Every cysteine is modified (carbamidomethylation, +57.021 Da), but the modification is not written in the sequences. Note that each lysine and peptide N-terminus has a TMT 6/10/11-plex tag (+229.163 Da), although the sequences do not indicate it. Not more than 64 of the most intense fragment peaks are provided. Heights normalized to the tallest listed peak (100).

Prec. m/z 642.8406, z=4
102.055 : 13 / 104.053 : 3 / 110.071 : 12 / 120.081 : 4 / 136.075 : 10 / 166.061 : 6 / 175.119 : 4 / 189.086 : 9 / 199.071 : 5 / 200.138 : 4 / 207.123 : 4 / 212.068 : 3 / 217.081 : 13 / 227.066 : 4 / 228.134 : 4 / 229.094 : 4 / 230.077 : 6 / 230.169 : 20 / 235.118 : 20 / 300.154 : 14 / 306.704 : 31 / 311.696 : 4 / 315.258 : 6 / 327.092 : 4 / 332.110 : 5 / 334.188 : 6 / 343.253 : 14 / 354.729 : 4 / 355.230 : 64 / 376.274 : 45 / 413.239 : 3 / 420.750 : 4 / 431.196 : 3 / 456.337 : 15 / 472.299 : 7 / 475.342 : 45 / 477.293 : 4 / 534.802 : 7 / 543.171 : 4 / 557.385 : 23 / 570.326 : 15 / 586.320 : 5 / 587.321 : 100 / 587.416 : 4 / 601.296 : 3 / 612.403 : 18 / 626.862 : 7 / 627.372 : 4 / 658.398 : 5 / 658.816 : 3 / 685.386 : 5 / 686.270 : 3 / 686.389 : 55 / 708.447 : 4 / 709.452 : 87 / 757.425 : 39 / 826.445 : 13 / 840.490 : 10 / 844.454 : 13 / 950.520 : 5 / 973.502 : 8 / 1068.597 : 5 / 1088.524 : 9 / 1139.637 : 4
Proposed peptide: LEDVASEDNNLADLMPHVK
Confidence: near certain, 99%
Monoisotopic mass: 2567.3307 Da | Mass error: +1.0 ppm | Explained intensity: 86% | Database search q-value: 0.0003 | Measured neutral mass: 2567.333 Da
Peak annotations:
102.055 : 13 <imm(E)> / 104.053 : 3 <imm(M)> / 110.071 : 12 <imm(H)> / 120.081 : 4 <?> / 136.075 : 10 <?> / 166.061 : 6 <?> / 175.119 : 4 <?> / 189.086 : 9 <internal SE-CO> / 199.071 : 5 <internal SE-H2O> / 200.138 : 4 <internal NL-CO> / 207.123 : 4 <internal PH-CO> / 212.068 : 3 <?> / 217.081 : 13 <internal SE> / 227.066 : 4 <?> / 228.134 : 4 <internal NL> / 229.094 : 4 <internal NN> / 230.077 : 6 <internal DN> / 230.169 : 20 <whole tag> / 235.118 : 20 <internal PH> / 300.154 : 14 <internal LAD> / 306.704 : 31 <y3 2+> / 311.696 : 4 <?> / 315.258 : 6 <a1> / 327.092 : 4 <?> / 332.110 : 5 <internal SED> / 334.188 : 6 <internal PHV> / 343.253 : 14 <b1> / 354.729 : 4 <?> / 355.230 : 64 <y4 2+> / 376.274 : 45 <y1> / 413.239 : 3 <internal LADL> / 420.750 : 4 <y5 2+> / 431.196 : 3 <internal ADLM> / 456.337 : 15 <?> / 472.299 : 7 <b2> / 475.342 : 45 <y2> / 477.293 : 4 <y6 2+> / 534.802 : 7 <y7 2+> / 543.171 : 4 <?> / 557.385 : 23 <?> / 570.326 : 15 <y8 2+> / 586.320 : 5 <?> / 587.321 : 100 <b3> / 587.416 : 4 <?> / 601.296 : 3 <?> / 612.403 : 18 <y3> / 626.862 : 7 <y9 2+> / 627.372 : 4 <?> / 658.398 : 5 <a4> / 658.816 : 3 <?> / 685.386 : 5 <?> / 686.270 : 3 <?> / 686.389 : 55 <b4> / 708.447 : 4 <?> / 709.452 : 87 <y4> / 757.425 : 39 <b5> / 826.445 : 13 <b6-H2O> / 840.490 : 10 <y5> / 844.454 : 13 <b6> / 950.520 : 5 <?> / 973.502 : 8 <b7> / 1068.597 : 5 <y7> / 1088.524 : 9 <b8> / 1139.637 : 4 <y8>

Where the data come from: The sample was taken from Gallus gallus. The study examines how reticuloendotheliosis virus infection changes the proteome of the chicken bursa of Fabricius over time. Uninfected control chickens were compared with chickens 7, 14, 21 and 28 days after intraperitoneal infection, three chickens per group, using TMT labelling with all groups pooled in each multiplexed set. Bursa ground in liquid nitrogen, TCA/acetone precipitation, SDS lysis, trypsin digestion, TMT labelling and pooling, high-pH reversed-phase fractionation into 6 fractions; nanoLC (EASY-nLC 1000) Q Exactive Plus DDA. Protein cleavage by trypsin. Measured on Q Exactive Plus (HCD).